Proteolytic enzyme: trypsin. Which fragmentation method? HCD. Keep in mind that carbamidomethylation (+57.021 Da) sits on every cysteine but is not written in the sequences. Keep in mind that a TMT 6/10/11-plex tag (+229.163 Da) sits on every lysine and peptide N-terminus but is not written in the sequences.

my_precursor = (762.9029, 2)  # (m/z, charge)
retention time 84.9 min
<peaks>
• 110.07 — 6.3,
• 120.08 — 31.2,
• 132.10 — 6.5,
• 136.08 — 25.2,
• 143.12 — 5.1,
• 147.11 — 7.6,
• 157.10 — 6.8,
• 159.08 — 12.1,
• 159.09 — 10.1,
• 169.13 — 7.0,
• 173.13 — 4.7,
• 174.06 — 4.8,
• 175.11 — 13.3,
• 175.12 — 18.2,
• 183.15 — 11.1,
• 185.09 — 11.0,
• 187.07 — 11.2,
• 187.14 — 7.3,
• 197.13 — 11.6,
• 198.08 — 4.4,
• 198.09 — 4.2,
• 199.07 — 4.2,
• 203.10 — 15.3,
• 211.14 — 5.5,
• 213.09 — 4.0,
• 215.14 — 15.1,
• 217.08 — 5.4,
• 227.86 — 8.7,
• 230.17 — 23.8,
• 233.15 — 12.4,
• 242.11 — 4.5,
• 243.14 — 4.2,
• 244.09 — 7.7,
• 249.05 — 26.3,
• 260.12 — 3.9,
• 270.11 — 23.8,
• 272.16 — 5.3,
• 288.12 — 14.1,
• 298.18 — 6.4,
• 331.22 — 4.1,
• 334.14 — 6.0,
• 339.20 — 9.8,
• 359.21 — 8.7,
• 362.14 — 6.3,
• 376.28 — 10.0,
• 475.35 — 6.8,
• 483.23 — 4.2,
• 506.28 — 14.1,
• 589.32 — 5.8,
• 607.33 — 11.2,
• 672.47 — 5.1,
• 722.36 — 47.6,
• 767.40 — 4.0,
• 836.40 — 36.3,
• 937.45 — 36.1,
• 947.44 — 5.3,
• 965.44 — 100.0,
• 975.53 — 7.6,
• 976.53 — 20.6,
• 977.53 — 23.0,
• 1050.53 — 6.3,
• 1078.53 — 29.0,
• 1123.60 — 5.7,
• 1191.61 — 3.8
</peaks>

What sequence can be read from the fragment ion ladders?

The precursor is at m/z 762.9029, its charge is 2+, and its neutral mass is 1523.791 Da.

From a start of one proton (1.007), the b ions read from the N-terminal end:
b1 359.21: +358.20 = E with the terminal +229.16
b2 506.28: +147.07 = F
b3 607.33: +101.05 = T
b4 722.36: +115.03 = D
b5 836.40: +114.04 = N
b6 965.44: +129.04 = E
b7 1078.53: +113.09 = L/I
b8 1191.61: +113.08 = L/I
MH+ minus water minus the last b ion: 315.18 = unidentified residues

From these steps alone: EFTDNELL{315.18}. L = Leu or Ile.

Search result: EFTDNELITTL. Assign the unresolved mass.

315.18: TTL, 315.179 by calculation
The peptide's calculated mass is 1523.792 Da.

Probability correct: 0.99
Fragment assignments: {"y1": 132.10, "y2": 233.15, "b1": 359.21, "b2": 506.28, "b3": 607.33, "b4": 722.36, "b5": 836.40, "b6": 965.44, "b7": 1078.53, "b8": 1191.61, "y2-18": 215.14, "b3-18": 589.32, "b6-18": 947.44, "a1": 331.22, "a6": 937.45, "a7": 1050.53, "Imm-F": 120.08, "intact tag": 230.17}